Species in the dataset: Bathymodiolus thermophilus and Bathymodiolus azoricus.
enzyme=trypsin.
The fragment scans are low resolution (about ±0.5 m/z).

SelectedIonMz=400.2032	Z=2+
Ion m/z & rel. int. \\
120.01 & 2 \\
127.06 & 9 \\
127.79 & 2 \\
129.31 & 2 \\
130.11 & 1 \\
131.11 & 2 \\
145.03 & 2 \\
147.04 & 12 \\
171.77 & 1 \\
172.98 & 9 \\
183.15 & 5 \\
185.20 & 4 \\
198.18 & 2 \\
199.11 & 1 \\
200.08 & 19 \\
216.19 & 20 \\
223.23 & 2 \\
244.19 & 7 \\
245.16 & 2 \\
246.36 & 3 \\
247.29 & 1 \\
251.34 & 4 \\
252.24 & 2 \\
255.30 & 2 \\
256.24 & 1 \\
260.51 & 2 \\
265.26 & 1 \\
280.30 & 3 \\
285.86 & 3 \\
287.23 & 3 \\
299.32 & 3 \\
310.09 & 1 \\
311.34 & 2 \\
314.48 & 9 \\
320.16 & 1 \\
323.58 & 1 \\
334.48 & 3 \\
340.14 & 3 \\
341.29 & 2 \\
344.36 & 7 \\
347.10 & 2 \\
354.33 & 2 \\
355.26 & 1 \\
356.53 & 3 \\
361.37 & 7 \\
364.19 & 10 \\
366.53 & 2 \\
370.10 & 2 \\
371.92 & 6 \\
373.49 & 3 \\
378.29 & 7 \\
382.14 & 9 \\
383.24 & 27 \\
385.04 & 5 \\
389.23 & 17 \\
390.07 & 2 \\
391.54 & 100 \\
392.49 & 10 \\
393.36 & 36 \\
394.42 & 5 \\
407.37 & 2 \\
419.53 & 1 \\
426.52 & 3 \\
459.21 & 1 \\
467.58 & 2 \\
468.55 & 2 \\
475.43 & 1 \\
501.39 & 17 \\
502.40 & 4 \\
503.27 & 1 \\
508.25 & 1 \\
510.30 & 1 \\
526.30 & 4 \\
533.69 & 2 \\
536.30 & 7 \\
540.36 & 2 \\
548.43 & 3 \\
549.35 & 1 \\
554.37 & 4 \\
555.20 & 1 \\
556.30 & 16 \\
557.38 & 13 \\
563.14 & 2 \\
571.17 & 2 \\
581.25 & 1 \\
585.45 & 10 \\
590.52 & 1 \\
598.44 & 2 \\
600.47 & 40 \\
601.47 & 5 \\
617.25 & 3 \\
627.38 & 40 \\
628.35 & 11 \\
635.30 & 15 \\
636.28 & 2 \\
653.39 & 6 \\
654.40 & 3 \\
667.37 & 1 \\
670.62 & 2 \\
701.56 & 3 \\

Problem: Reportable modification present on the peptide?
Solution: No, none.

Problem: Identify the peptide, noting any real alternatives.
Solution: GDAYFVK (high)

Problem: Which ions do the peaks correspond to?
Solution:
391.54,precursor-H2O++
627.38,y5
393.36,y3
216.19,a3
389.23,b4-H2O
556.30,y4
635.30,b6-H2O
147.04,y1
628.35,y5 iso1
172.98,b2
314.48,y5++
244.19,b3
536.30,b5-H2O
653.39,b6
394.42,y3 iso1
554.37,b5
246.36,y2
390.07,b4-H2O iso1
145.03,a2
636.28,b6-H2O iso1
555.20,b5 iso1